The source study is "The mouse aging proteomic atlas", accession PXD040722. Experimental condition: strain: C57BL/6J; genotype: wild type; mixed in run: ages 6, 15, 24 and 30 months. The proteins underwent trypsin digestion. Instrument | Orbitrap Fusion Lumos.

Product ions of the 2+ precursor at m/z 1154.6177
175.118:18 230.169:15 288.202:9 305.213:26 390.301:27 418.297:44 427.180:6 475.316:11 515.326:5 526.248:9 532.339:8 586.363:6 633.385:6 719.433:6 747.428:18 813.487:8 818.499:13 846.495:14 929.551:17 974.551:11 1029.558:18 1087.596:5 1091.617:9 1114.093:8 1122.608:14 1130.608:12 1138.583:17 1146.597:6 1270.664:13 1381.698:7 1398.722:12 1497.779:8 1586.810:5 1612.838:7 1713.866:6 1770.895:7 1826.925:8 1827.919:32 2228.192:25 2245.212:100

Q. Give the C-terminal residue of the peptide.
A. Residue: arginine (R).

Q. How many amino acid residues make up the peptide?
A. The peptide has 19 residues.

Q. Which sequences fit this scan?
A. (tmtpro)-IGGTNVQGM(ox)TSEQVAQVLR
Posterior probability: 99%

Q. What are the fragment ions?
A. 175.118 is y1, 288.202 is y2, 515.326 is y4, 586.363 is y5, 813.487 is y7, 1029.558 is y9, 1130.608 is y10, 418.297 is b1, 475.316 is b2, 532.339 is b3, 633.385 is b4, 747.428 is b5, 846.495 is b6, 974.551 is b7, 1270.664 is y12-CH4SO, 1398.722 is y13-CH4SO, 1826.925 is y18-CH4SO, 390.301 is a1, 719.433 is a5, 818.499 is a6, 1122.608 is prec-CH4SO 2+, 305.213 is tag ion

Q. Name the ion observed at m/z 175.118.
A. mz=175.118; ion=y1; description=the last residue (R), charge 1+

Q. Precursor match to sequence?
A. The error is +1.3 ppm, given a calculated m/z of 1154.6161.